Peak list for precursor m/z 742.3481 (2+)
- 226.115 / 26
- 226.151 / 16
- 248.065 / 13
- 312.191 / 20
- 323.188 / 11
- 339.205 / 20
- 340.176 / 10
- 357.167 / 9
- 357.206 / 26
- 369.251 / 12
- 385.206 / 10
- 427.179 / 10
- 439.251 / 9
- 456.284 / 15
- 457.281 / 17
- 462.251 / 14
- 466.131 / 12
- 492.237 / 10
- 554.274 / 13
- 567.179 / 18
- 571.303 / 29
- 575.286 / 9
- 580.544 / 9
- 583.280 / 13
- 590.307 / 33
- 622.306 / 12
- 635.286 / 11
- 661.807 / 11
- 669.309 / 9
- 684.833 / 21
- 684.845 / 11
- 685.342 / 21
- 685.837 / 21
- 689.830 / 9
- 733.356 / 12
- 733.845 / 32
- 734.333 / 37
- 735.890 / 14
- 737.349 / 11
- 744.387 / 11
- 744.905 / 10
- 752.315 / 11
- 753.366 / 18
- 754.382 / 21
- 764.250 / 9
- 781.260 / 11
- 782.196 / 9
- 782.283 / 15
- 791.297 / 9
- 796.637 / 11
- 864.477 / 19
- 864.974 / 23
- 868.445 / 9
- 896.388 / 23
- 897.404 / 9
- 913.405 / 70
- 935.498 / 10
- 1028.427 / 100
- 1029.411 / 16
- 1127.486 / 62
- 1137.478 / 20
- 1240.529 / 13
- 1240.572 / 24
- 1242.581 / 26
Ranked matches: {"DKLVDC(+57.02)YQDISK": "99%"}
Chemical formula: C63H102N16O23S
Calculated monoisotopic mass: 1482.7024 Da
Precursor error: -14.0 ppm
Explained intensity: 50%
Bond coverage: 10 of 11
Ions assigned:
462.251 y4
590.307 y5 +Q
753.366 y6 +Y
913.405 y7 +C(+57.02)
1028.427 y8 +D
1127.486 y9 +V
1240.572 y10 +L
684.845 y11(2+) +K
357.206 b3 +DKL
456.284 b4 +V
571.303 b5 +D
1137.478 b9
669.309 b11(2+) +IS
896.388 y7-17
226.115 b2-18
339.205 b3-18
439.251 b4-17
554.274 b5-17
357.167 b6-18(2+)
733.356 precursor-18(2+)
733.845 precursor-17(2+)
567.179 int. DC(+57.02)YQ

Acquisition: The sample: organism: Macaca fascicularis; material: sperm. The peptides come from proteins digested with trypsin. The instrument in this experiment was timsTOF Pro.